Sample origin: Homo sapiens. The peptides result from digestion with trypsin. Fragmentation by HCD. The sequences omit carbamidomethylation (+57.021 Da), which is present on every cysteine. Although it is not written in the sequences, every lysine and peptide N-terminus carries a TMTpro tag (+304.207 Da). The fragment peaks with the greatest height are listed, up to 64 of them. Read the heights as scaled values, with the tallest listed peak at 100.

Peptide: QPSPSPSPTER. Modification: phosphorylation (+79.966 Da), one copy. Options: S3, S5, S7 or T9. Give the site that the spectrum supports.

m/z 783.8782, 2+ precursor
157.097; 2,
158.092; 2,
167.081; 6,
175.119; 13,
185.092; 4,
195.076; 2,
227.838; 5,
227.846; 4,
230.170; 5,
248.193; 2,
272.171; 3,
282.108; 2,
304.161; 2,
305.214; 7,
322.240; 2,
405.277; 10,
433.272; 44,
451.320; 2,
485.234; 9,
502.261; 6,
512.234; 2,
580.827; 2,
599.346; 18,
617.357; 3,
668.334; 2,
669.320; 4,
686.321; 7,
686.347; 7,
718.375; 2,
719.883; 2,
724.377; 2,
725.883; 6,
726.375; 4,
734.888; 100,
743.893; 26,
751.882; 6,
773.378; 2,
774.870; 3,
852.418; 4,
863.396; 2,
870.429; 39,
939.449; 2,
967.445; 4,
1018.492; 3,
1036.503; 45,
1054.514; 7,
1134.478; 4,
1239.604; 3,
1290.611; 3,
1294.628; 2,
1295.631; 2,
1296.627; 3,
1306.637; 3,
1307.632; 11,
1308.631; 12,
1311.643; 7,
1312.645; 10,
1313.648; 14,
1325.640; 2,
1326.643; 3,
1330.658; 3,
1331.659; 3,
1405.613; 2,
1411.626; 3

Supporting ion data: y7 at 773.378 and y8 at 870.429. Fit: S3, not S5. S3 fits y6 at 686.347, y7 at 773.378 and y8 at 870.429; the alternative, S7, fails to. The site that agrees with y4 at 502.261, y6 at 686.347 and y8 at 870.429 is S3 and not T9. The location is S3: QPS(ph)PSPSPTER.

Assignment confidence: secure, 99%
Peaks accounted for: internal-PS-CO (157.097), y1-NH3 (158.092), internal-PS-H2O (167.081), y1 (175.119), internal-PS (185.092), y2 (304.161), cleaved tag (305.214), a1 (405.277), b1 (433.272), y4-NH3 (485.234), y4 (502.261), internal-PSPTE (512.234), b3-H3PO4 (599.346), y6-H2O (668.334), y6 (686.347), parent-H3PO4++ (734.888), y7 (773.378), parent-H2O++ (774.870), y8-H2O (852.418), b5-H2O (863.396), y8 (870.429), y9-H3PO4 (939.449), y10-H3PO4 (1036.503), y10 (1134.478)